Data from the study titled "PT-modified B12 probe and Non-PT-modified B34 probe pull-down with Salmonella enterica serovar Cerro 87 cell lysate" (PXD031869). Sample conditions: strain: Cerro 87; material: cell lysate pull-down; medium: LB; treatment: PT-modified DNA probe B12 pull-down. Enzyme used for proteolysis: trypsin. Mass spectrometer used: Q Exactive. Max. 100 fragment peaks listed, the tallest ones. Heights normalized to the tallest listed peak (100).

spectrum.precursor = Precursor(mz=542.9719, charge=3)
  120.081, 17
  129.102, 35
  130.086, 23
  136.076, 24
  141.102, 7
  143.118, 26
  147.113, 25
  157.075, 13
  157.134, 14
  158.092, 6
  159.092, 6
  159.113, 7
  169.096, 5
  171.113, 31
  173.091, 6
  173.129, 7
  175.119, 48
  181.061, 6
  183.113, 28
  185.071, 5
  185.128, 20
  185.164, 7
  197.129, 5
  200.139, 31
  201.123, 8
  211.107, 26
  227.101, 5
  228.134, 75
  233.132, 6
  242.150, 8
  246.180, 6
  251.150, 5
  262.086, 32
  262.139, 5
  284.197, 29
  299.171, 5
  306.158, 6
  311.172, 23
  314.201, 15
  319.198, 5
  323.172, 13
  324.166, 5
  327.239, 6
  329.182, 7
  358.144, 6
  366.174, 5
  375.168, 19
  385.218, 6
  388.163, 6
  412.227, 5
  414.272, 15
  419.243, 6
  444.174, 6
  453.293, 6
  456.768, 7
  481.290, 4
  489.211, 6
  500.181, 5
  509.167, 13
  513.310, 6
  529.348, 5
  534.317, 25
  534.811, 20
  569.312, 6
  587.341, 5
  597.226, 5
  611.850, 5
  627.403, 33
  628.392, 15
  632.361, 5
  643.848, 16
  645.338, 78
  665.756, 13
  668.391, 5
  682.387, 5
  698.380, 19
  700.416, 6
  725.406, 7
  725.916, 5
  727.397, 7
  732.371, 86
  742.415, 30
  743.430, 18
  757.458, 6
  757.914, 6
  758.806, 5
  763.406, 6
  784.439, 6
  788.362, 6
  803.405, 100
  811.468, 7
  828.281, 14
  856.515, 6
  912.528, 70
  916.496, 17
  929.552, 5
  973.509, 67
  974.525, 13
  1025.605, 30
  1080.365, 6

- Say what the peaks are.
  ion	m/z
y1 +K	147.11
y2 +V	246.18
y3^2+ +A	159.11
y4 +P	414.27
y6^2+ +GR	314.20
y7 +D	742.42
y9 +GL	912.53
y9^2+	456.77
y10 +I	1025.61
y10^2+	513.31
y12^2+ +NM(ox)	643.85
b2 +IN	228.13
y1-18	129.10
y1-17	130.09
y12-64^2+	611.85
b2-17	211.11
a2	200.14
int IGL	284.20
int LNM(ox)	375.17
int NLNM(ox)	489.21

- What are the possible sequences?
  INLNM(ox)IGLDGRPAVK
Probability: 99%

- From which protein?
  DNA topoisomerase 4 subunit A (parC, P26973, Salmonella typhimurium), residues 327 to 341; the same sequence is also encoded elsewhere (other genes: 2).

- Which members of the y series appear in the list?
  y1, y2, y3, y4, y6, y7, y9, y10 and y12.

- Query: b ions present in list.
  b2.